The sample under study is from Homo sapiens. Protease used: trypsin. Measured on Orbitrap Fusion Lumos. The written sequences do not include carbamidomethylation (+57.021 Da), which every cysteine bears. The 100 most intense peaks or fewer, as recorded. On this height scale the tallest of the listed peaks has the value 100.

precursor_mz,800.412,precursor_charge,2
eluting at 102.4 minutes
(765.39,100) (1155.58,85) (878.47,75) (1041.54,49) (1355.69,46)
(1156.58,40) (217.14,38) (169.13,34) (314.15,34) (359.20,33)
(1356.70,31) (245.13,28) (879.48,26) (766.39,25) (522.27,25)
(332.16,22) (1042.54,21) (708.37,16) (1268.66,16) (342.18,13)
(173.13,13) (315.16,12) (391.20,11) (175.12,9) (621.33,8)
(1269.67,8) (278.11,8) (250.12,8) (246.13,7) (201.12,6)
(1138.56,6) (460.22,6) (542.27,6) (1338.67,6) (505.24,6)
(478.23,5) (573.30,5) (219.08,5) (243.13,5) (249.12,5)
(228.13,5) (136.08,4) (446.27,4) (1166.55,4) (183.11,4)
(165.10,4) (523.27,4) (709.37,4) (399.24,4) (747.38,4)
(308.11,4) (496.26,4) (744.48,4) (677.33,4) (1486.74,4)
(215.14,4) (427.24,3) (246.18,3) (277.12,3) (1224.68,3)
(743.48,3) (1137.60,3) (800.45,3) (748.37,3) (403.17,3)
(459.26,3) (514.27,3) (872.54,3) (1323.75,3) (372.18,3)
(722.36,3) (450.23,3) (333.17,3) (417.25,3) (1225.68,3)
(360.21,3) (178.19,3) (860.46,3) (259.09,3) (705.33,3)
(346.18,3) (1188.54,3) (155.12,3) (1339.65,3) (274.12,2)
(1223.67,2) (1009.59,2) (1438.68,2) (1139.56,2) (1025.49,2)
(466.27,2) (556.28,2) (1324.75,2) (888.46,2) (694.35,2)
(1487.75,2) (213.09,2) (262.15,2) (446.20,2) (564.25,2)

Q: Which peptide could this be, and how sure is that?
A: {"LMSINYLGSVYPSR": "very high"}

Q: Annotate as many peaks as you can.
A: 765.39 y7, 1155.58 y10, 878.47 y8, 1041.54 y9, 1355.69 y12, 1156.58 y10 iso1, 217.14 a2, 314.15 b3-H2O, 359.20 y3, 1356.70 y12 iso1, 245.13 b2, 879.48 y8 iso1, 766.39 y7 iso1, 522.27 y4, 332.16 b3, 1042.54 y9 iso1, 708.37 y6, 1268.66 y11, 342.18 y3-NH3, 173.13 internal SI-CO, 315.16 internal SIN, 391.20 internal INY, 175.12 y1, 621.33 y5, 1269.67 y11 iso1, 278.11 internal NY, 250.12 internal NY-CO, 201.12 internal SI, 542.27 b5-NH3, 1338.67 b12, 505.24 y4-NH3, 478.23 internal SINY, 219.08 internal MS, 228.13 internal IN, 136.08 imm. Y, 183.11 internal SI-H2O, 523.27 y4 iso1, 709.37 y6 iso1, 747.38 y7-H2O, 1486.74 y13, 427.24 b4-H2O, 722.36 b6, 333.17 b3 iso1, 360.21 y3 iso1, 860.46 y8-H2O, 705.33 b6-NH3, 1487.75 y13 iso1, 262.15 y2, 446.20 internal MSIN